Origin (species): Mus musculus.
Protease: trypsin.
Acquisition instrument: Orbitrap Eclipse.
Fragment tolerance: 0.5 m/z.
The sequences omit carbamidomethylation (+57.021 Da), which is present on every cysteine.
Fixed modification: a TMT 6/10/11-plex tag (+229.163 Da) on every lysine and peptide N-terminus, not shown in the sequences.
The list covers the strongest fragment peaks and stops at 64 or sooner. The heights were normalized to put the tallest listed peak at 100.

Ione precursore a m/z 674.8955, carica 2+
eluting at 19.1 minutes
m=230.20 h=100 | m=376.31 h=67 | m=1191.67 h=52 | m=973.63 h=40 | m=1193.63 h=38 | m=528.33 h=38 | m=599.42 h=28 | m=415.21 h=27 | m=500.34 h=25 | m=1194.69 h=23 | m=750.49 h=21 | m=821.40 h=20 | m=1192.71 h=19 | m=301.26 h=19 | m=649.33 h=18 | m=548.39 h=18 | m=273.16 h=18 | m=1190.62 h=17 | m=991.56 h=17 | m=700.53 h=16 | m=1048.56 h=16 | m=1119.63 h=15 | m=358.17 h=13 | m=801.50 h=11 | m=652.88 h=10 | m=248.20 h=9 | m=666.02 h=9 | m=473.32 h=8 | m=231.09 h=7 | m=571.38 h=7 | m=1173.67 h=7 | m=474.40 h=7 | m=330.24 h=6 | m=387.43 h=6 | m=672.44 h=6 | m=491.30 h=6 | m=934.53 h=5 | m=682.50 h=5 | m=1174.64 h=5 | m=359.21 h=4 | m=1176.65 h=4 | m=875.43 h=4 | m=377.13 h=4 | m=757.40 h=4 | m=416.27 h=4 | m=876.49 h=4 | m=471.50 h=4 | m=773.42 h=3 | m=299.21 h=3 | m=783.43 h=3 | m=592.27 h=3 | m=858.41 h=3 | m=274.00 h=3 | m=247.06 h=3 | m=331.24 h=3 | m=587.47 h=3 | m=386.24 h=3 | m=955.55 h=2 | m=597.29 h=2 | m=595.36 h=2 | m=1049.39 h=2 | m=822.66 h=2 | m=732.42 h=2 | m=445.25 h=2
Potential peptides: {"AGGLATTGDK": 0.99}
Modified residues: only the fixed ones
Chemical formula: C52[13C]8H103N13[15N]2O19
Intensity explained: 57%
Bonds covered: 9 of 9
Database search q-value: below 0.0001
Residues whose order the peaks leave open: none
Fragment ions: 273.16 [a1+] | 301.26 [b1+] | 330.24 [a2+] | 358.17 [b2+] | 376.31 [y1+] | 377.13 [y1+ iso1] | 387.43 [a3+] | 415.21 [b3+] | 416.27 [b3+ iso1] | 473.32 [y2-H2O+] | 491.30 [y2+] | 500.34 [a4+] | 528.33 [b4+] | 548.39 [y3+] | 571.38 [a5+] | 599.42 [b5+] | 649.33 [y4+] | 666.02 [precursor-H2O++] | 672.44 [a6+] | 682.50 [b6-H2O+] | 700.53 [b6+] | 732.42 [y5-H2O+] | 750.49 [y5+] | 783.43 [b7-H2O+] | 801.50 [b7+] | 821.40 [y6+] | 858.41 [b8+] | 934.53 [y7+] | 955.55 [b9-H2O+] | 973.63 [b9+] | 991.56 [y8+] | 1048.56 [y9+] | 1049.39 [y9+ iso1]